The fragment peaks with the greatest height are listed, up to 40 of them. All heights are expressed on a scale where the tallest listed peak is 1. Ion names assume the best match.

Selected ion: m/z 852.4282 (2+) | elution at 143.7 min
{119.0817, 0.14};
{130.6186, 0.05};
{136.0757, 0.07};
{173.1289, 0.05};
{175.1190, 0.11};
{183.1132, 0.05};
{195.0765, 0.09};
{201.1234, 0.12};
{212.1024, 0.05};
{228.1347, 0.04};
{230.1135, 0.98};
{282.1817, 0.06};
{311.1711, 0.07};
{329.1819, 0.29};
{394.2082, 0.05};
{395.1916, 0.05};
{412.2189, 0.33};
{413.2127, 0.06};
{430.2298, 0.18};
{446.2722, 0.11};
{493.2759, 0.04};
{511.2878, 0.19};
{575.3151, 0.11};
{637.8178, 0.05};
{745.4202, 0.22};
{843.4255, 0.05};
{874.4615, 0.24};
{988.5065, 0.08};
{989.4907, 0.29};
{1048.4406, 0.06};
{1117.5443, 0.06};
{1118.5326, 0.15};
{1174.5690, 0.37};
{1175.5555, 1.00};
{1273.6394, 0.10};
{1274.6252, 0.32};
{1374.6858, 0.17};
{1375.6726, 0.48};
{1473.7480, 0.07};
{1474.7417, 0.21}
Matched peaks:
int VT-CO	173.1289
y1	175.1190
int VT-H2O	183.1132
int VT	201.1234
b2-H2O	212.1024
int QV	228.1347
b2	230.1135
b3-H2O	311.1711
b3	329.1819
b4-H2O	412.2189
b4	430.2298
y4	446.2722
b5-H2O	511.2878
y5	575.3151
y12 2+	637.8178
y7	745.4202
p-H2O 2+	843.4255
y8	874.4615
y9	989.4907
y10	1118.5326
y11	1175.5555
y12	1274.6252
y13	1375.6726
y14	1474.7417
Candidate sequences: {"TQVTVGEN[+0.9840]EGIESALR": "confident, 98%"}
Intensity explained: 79%
Residues the ladder does not order: T1-Q2, G10-I11, S13-L15

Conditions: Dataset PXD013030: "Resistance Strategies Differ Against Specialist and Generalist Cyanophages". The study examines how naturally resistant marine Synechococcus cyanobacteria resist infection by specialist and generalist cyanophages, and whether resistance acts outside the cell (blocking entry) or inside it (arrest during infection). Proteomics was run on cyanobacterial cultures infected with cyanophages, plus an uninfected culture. Conditions of this sample: organism: Synechococcus; treatment: cyanophage infection. Protease: trypsin. Data were collected with HCD fragmentation on Q Exactive.